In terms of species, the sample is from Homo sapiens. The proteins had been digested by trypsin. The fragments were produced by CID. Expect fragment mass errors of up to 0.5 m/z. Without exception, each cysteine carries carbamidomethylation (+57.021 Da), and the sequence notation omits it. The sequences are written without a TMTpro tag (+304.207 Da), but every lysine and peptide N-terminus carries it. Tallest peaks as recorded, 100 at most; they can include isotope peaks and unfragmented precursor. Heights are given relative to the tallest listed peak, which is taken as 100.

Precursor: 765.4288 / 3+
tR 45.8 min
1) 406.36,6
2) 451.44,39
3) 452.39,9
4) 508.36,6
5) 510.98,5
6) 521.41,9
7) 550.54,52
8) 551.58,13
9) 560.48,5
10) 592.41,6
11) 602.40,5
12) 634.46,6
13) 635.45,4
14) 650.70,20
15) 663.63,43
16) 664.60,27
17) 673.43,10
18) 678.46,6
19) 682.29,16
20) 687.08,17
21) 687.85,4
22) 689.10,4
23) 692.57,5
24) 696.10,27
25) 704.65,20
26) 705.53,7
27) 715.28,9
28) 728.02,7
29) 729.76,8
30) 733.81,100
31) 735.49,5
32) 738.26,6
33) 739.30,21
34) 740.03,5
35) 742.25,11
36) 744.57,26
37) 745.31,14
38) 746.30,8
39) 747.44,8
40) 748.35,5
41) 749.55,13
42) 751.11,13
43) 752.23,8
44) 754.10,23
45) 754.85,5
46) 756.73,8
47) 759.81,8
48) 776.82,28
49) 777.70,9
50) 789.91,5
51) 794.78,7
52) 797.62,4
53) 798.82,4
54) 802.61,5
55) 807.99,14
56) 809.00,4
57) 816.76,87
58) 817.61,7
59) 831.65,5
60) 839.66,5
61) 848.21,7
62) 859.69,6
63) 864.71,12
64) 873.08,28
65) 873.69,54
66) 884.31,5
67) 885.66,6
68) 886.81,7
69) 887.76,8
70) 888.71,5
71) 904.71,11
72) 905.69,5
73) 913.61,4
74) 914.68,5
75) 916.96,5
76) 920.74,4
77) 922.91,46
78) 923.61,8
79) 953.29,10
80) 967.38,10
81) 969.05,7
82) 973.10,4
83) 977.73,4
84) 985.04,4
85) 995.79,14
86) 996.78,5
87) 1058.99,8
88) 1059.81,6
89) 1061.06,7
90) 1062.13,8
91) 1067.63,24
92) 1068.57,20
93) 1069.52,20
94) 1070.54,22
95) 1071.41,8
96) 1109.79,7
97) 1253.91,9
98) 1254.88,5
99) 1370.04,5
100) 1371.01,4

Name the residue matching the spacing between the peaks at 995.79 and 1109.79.
With a residue mass of 114.04, asparagine (N) matches the gap of 114.00.

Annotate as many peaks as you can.
b12++ at 816.76, y2 at 550.54, b14++ at 922.91, y3 at 663.63, y1 at 451.44, y4 at 776.82, b13++ at 873.08, b10++ at 696.10, y9++ at 650.70, b10-H2O++ at 687.08, b6 at 995.79, b11-H2O++ at 751.11, y2 isotope at 551.58, y5 at 904.71, y4 isotope at 777.70, y10++ at 715.28, y1 isotope at 452.39, y11-H2O++ at 756.73, y5-NH3 at 887.76, b7 at 1109.79, b1 at 406.36, b3 at 634.46, y5 isotope at 905.69, y5-NH3 isotope at 888.71, b6 isotope at 996.78

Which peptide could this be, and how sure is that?
1. TVEMTENGSHQLIVK	0.99